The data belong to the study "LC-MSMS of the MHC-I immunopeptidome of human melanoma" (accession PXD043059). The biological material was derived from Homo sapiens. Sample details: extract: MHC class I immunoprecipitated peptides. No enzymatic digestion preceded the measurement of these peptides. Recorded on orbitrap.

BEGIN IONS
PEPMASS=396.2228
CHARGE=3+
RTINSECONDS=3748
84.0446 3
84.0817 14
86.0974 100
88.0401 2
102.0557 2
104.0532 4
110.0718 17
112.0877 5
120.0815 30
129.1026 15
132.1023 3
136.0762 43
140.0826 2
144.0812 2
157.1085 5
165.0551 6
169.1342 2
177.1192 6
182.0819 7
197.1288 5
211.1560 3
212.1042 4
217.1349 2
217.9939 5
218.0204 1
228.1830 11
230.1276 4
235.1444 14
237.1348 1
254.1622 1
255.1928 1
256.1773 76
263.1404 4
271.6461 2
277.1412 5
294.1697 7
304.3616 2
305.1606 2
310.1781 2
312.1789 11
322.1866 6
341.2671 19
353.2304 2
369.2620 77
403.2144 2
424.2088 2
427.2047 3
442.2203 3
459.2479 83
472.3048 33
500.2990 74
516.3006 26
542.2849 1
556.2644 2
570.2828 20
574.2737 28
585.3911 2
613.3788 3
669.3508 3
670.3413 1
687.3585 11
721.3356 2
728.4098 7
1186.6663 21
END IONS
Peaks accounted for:
| m/z | ion |
|---|---|
| 86.0974 | immonium L/I |
| 88.0401 | immonium D |
| 110.0718 | immonium H |
| 112.0877 | immonium R-NH3 |
| 120.0815 | immonium F |
| 169.1342 | VP-CO internal |
| 177.1192 | b3++ |
| 197.1288 | VP internal |
| 228.1830 | a2+ |
| 230.1276 | y3++ |
| 256.1773 | b2+ |
| 294.1697 | HR internal |
| 305.1606 | y2-NH3+ |
| 322.1866 | y2+ |
| 353.2304 | b3+ |
| 442.2203 | y3-NH3+ |
| 459.2479 | y3+ |
| 472.3048 | a4+ |
| 500.2990 | b4+ |
| 556.2644 | y4-H2O+ |
| 574.2737 | y4+ |
| 585.3911 | a5+ |
| 613.3788 | b5+ |
| 669.3508 | y5-H2O+ |
| 687.3585 | y5+ |
| 728.4098 | b6+ |
Match: RVPFLDHRF
How sure: 0.99
Molecular formula: C56H83N17O12
Share of listed intensity explained: 61%
Backbone bonds with an ion: 6 of 8
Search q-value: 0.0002
Protein: Asparagine synthetase [glutamine-hydrolyzing] (ASNS, P08243)
Precursor neutral mass: 1185.647 Da
Order taken from the database: R1-V2, R8-F9